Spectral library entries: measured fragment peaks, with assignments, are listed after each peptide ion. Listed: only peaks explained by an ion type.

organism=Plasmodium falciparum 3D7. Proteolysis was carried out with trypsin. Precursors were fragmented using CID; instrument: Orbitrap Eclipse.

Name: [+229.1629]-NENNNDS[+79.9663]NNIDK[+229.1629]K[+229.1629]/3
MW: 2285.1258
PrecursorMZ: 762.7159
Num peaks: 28
230.170 7 tag ion
367.271 100 y2^2
376.276 13 y1
424.784 7 y3^2
473.256 13 b2
481.326 7 y4^2
538.348 6 y5^2
538.850 6 y5^2 isotope
587.299 5 b3
595.370 20 y6^2
629.881 33 y7-H3PO4^2
678.871 17 y7^2
679.371 21 y7^2 isotope
687.393 5 y8-H3PO4^2
701.345 6 b4
733.535 6 y2
815.386 7 b5
848.561 8 y3
858.458 8 y11-H3PO4^2
858.959 13 y11-H3PO4^2 isotope
907.448 10 y11^2
913.392 6 b6-NH3
930.413 36 b6
999.434 11 b7-H3PO4
1455.633 23 b11-H3PO4
1456.634 26 b11-H3PO4 isotope
1553.606 7 b11
1554.612 9 b11 isotope
Conf.: near certain, 99%

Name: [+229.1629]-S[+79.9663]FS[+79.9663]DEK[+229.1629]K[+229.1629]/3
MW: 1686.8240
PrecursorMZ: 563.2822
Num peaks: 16
230.170 10 tag ion
367.270 15 y2^2
376.276 17 y1
397.168 7 b1
422.786 10 y3-H2O^2
431.791 100 y3^2
446.260 7 b2-H3PO4
489.305 16 y4^2
523.816 11 y5-H3PO4^2
597.349 12 y6-H3PO4^2
597.852 15 y6-H3PO4^2 isotope
607.796 7 b6-H3PO4^2
613.258 8 b3-H3PO4
656.785 5 b6^2
728.285 32 b4-H3PO4
826.264 9 b4
Conf.: near certain, 99%

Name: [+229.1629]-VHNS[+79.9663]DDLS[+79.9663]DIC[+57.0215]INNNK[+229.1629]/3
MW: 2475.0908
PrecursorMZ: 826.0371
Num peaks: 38
376.276 20 y1
487.753 6 y6-NH3^2
489.201 12 b6^2
490.320 26 y2
496.264 14 y6^2
545.743 8 b7^2
580.253 7 b8-H3PO4^2
604.362 36 y3
637.767 31 b9-H3PO4^2
686.755 22 b9^2
694.309 37 b10-H3PO4^2
701.378 26 y4-NH3
718.405 100 y4
743.298 22 b10^2
774.325 32 b11-H3PO4^2
774.825 36 b11-H3PO4^2 isotope
814.461 10 y5-NH3
830.868 11 b12-H3PO4^2
831.367 15 b12-H3PO4^2 isotope
831.490 16 y5
862.366 10 b5
879.855 12 b12^2
880.358 18 b12^2 isotope
887.889 11 b13-H3PO4^2
888.389 20 b13-H3PO4^2 isotope
936.880 12 b13^2
937.379 21 b13^2 isotope
944.906 9 b14-H3PO4^2
945.410 15 b14-H3PO4^2 isotope
974.492 16 y6-NH3
977.393 16 b6
991.519 53 y6
993.903 11 b14^2
1090.475 13 b7
1104.605 6 y7
1387.605 8 b10-H3PO4
1485.582 8 b10
1486.584 10 b10 isotope
Conf.: near certain, 99%

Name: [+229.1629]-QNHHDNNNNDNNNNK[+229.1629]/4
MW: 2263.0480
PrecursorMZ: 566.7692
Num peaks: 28
230.170 10 tag ion
302.684 16 y3^2
351.192 10 y4-NH3^2
359.706 19 y4^2
376.276 75 y1
408.214 11 y5-NH3^2
416.727 12 y5^2
473.292 9 y2-NH3
478.210 19 b10^3
490.319 83 y2
516.225 32 b11^3
587.335 17 y3-NH3
592.253 77 b13^3
592.587 100 b13^3 isotope
602.276 8 b8^2
604.361 33 y3
609.331 6 b3
630.267 55 b14^3
630.601 69 b14^3 isotope
659.298 21 b9^2
701.378 11 y4-NH3
716.811 37 b10^2
718.404 7 y4
773.833 45 b11^2
774.334 47 b11^2 isotope
821.847 6 b12-H2O^2
822.345 10 b12-NH3^2
830.854 29 b12^2
Conf.: near certain, 99%